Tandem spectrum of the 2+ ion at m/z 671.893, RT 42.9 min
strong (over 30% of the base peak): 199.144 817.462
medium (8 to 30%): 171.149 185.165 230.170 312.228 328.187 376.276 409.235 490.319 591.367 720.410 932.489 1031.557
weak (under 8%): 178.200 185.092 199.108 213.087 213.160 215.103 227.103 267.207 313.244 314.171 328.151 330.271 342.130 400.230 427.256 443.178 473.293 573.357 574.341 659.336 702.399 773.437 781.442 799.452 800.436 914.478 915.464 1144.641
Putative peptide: VVIVDPETNK(+229.16) (confidence 99%)
Modified residues: a TMT 6/10/11-plex tag on K10
Elemental formula: C57[13C]4H104N13[15N]O19
Share of listed intensity explained: 96%
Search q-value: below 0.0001
Source protein: Desmoplakin (Dsp, E9Q557)
Protein's organism: Mus musculus
Precursor neutral mass: 1341.771 Da
Residues the ladder does not order: none
Fragment matches:
- 817.46: y5
- 199.14: b2
- 591.37: y3
- 932.49: y6
- 171.15: a2
- 312.23: b3
- 490.32: y2
- 230.17: intact tag
- 720.41: y4
- 1031.56: y7
- 376.28: y1
- 185.17: int VI-CO
- 328.19: int IVD
- 409.24: y5^2
- 213.16: int VI
- 227.10: int PE
- 400.23: y5-H2O^2
- 1144.64: y8
- 199.11: int PE-CO
- 799.45: y5-H2O
- 702.40: y4-H2O
- 800.44: y5-NH3
- 342.13: int DPE
- 914.48: y6-H2O
- 915.46: y6-NH3
- 185.09: int DP-CO
- 213.09: int DP
- 473.29: y2-NH3
- 427.26: int VIVD
- 215.10: int VD
- 573.36: y3-H2O
- 574.34: y3-NH3
- 443.18: int DPET
- 328.15: int PET

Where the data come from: Species of origin: Mus musculus. The sample: run type: fraction series; material: liver; genotype: Hlcs floxed; time: 24 h fasted; tmt mix: eGFP-injected control and iCre-injected Hlcs liver knockout; fraction: 21. Proteins were digested with trypsin. Fragmentation by HCD; spectra measured on Orbitrap Fusion Lumos.